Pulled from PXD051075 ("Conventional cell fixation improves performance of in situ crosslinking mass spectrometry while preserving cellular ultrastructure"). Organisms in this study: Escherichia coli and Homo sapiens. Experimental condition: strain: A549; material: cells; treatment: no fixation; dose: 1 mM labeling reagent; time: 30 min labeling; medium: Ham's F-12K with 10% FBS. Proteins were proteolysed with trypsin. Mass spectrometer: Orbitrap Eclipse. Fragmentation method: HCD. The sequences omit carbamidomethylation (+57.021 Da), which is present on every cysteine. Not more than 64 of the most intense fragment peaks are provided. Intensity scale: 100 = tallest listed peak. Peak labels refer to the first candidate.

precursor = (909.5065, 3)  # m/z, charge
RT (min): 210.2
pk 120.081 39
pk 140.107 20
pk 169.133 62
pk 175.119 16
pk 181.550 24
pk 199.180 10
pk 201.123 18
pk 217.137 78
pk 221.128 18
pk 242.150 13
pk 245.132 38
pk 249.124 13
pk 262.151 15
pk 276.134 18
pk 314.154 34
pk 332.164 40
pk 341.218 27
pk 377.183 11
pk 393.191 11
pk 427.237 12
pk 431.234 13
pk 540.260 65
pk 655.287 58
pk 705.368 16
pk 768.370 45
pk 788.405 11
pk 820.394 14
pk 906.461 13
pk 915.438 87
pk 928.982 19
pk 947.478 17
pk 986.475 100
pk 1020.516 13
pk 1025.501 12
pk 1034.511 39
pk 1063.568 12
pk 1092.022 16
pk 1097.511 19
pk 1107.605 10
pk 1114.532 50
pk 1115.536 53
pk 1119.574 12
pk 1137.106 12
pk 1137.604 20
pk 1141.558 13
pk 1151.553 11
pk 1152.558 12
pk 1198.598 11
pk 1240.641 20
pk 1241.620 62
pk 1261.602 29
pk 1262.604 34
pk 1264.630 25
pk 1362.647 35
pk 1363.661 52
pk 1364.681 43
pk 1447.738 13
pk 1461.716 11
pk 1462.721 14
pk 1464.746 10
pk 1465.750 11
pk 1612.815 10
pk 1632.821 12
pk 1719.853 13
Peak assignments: 175.119 [y1 +R]; 431.234 [y4 +GAQ]; 1240.641 [y11]; 928.982 [y16++]; 1063.568 [y19++ +GVI]; 1137.106 [y20++ +F]; 341.218 [b3 +ILN]; 199.180 [a2]; 120.081 [immonium F]; 1137.604 [y20++ isotope]
Possible sequences:
#1 ILNIFGVIK[Propionyl]GFVEPDHYVVVGAQR 0.35
Neutral mass: 2725.498 Da